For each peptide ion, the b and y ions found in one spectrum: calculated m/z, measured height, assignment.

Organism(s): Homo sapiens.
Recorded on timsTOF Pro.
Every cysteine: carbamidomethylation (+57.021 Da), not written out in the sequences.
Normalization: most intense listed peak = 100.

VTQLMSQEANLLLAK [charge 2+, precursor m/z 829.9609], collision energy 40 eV
x=871.525 y=100 (y8)
x=444.318 y=84 (y4)
x=1086.615 y=73 (y10)
x=999.583 y=70 (y9)
x=331.234 y=69 (y3)
x=788.397 y=65 (b7)
x=329.182 y=60 (b3)
x=573.307 y=56 (b5)
x=1217.656 y=45 (y11)
x=742.482 y=42 (y7)
x=671.445 y=40 (y6)
x=1330.740 y=30 (y12)
x=917.440 y=20 (b8)
x=442.266 y=7 (b4)

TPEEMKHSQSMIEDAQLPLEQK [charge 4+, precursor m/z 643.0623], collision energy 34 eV
x=822.356 y=100 (b14²⁺)
x=534.743 y=88 (b9²⁺)
x=275.171 y=71 (y2)
x=764.842 y=65 (b13²⁺)
x=857.874 y=62 (b15²⁺)
x=700.321 y=60 (b12²⁺)
x=614.351 y=59 (y5)
x=727.435 y=44 (y6)
x=1041.557 y=20 (y9)

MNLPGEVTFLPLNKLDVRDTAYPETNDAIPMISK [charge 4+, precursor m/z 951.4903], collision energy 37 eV
x=658.332 y=100 (y12²⁺)
x=1011.004 y=73 (y18²⁺)
x=1246.129 y=66 (y22²⁺)
x=478.269 y=55 (y4)
x=642.292 y=54 (b6)
x=513.249 y=46 (b5)
x=842.408 y=45 (b8)
x=1407.739 y=39 (y25²⁺)
x=246.091 y=38 (b2)
x=874.470 y=37 (y8)
x=359.175 y=34 (b3)
x=575.322 y=30 (y5)
x=759.443 y=30 (y7)
x=989.476 y=21 (b9)

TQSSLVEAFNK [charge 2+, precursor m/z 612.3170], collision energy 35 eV
x=994.520 y=100 (y9)
x=317.146 y=88 (b3)
x=608.304 y=76 (y5)
x=707.372 y=76 (y6)
x=479.261 y=75 (y4)
x=820.456 y=75 (y7)
x=408.224 y=62 (y3)
x=517.262 y=61 (b5)
x=907.488 y=57 (y8)

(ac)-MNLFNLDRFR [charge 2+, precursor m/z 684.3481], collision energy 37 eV
x=478.288 y=100 (y3)
x=967.511 y=43 (y7)
x=548.254 y=38 (b4)
x=401.185 y=36 (b3)
x=1080.595 y=32 (y8)
x=288.101 y=28 (b2)
x=1046.509 y=26 (b8)
x=1193.577 y=25 (b9)
x=775.381 y=24 (b6)
x=820.442 y=5 (y6)

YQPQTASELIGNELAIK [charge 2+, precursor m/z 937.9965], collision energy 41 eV
x=1186.668 y=100 (y11)
x=857.509 y=98 (y8)
x=689.325 y=73 (b6)
x=744.425 y=66 (y7)
x=1131.568 y=58 (b10)
x=776.357 y=51 (b7)
x=970.593 y=42 (y9)

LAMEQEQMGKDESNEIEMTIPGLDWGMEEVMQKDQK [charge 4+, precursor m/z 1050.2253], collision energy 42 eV
x=796.340 y=100 (b14²⁺)
x=445.212 y=96 (b4)
x=897.413 y=79 (y15²⁺)
x=981.925 y=75 (b17²⁺)
x=945.940 y=63 (y16²⁺)
x=860.861 y=62 (b15²⁺)
x=1118.526 y=61 (y19²⁺)
x=1053.006 y=60 (y18²⁺)
x=868.903 y=60 (y14²⁺)
x=1183.047 y=59 (y20²⁺)
x=1146.528 y=51 (b10)
x=777.392 y=36 (y6)
x=573.270 y=29 (b5)
x=702.313 y=25 (b6)

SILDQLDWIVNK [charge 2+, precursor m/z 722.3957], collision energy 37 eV
x=360.224 y=100 (y3)
x=261.156 y=80 (y2)
x=887.499 y=58 (y7)
x=429.234 y=45 (b4)
x=670.377 y=45 (b6)
x=785.404 y=43 (b7)
x=1130.584 y=41 (y9)
x=557.293 y=40 (b5)
x=314.207 y=39 (b3)
x=659.388 y=35 (y5)
x=774.414 y=33 (y6)
x=1015.557 y=32 (y8)
x=473.308 y=14 (y4)

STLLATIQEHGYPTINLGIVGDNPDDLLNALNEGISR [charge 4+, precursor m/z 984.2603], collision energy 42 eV
x=926.994 y=100 (b17²⁺)
x=956.474 y=93 (y18²⁺)
x=878.429 y=85 (y16²⁺)
x=788.426 y=82 (y7)
x=1086.590 y=80 (y10)
x=432.257 y=77 (y4)
x=1013.016 y=76 (y19²⁺)
x=828.483 y=75 (b8)
x=955.505 y=74 (b18²⁺)
x=1012.047 y=70 (b19²⁺)
x=675.342 y=69 (y6)
x=657.854 y=68 (y12²⁺)
x=1314.669 y=64 (b12)
x=262.151 y=63 (y2)
x=1094.584 y=62 (b10)
x=973.506 y=61 (y9)
x=906.940 y=60 (y17²⁺)
x=375.235 y=56 (y3)
x=763.894 y=54 (y14²⁺)
x=957.525 y=48 (b9)
x=561.299 y=44 (y5)
x=486.292 y=41 (b5)
x=415.255 y=32 (b4)
x=859.463 y=21 (y8)

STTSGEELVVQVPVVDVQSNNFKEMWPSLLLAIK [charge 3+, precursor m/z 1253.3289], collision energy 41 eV
x=1264.683 y=100 (y22²⁺)
x=805.357 y=67 (b8)
x=1131.553 y=59 (b11)
x=1378.246 y=53 (y24²⁺)
x=1230.621 y=49 (b12)
x=1427.780 y=49 (y25²⁺)
x=1003.494 y=47 (b10)
x=854.571 y=35 (y8)
x=692.273 y=34 (b7)
x=904.426 y=17 (b9)

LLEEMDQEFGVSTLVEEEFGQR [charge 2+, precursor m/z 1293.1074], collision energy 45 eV
x=360.199 y=100 (y3)
x=894.395 y=94 (y7)
x=731.328 y=92 (b6)
x=1294.627 y=90 (y11)
x=616.301 y=81 (b5)
x=1135.498 y=76 (b9)
x=636.310 y=72 (y5)
x=988.429 y=62 (b8)
x=765.353 y=55 (y6)
x=507.267 y=49 (y4)
x=1378.620 y=39 (b12)
x=1291.588 y=38 (b11)
x=993.464 y=35 (y8)
x=1393.696 y=23 (y12)
x=859.387 y=22 (b7)

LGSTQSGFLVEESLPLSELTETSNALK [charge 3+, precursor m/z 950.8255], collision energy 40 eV
x=487.251 y=100 (b5)
x=976.531 y=81 (y9)
x=701.875 y=80 (y13²⁺)
x=1402.742 y=79 (y13)
x=633.357 y=70 (y6)
x=762.399 y=67 (y7)

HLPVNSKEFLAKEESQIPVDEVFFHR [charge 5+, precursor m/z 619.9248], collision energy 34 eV
x=1052.552 y=100 (b9)
x=459.246 y=92 (y3)
x=919.476 y=89 (b16²⁺)
x=949.453 y=72 (y7)
x=251.150 y=70 (b2)
x=705.383 y=63 (y5)
x=834.426 y=63 (y6)
x=606.315 y=58 (y4)
x=1145.574 y=43 (y9)
x=1386.716 y=9 (y11)